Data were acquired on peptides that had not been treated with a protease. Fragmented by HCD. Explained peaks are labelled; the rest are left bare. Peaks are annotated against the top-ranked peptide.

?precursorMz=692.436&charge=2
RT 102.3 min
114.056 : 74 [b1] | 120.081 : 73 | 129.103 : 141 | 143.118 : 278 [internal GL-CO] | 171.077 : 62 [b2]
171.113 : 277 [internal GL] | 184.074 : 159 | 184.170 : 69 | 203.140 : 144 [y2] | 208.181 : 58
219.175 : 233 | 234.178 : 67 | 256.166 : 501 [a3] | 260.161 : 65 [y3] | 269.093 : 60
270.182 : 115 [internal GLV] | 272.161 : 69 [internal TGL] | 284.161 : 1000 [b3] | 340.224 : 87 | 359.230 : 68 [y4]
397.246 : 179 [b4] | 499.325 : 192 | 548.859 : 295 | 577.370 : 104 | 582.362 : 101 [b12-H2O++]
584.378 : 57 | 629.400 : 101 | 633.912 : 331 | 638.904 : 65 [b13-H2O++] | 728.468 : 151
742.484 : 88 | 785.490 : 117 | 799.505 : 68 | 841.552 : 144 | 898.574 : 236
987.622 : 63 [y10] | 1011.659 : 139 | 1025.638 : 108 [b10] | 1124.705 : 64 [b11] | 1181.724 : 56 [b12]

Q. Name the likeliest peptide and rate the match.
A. (+42.01)-AGLLKKTTGLVGLA
Estimated probability: 99%
Other possibilities: none

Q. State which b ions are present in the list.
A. b1, b2, b3, b4, b10, b11 and b12.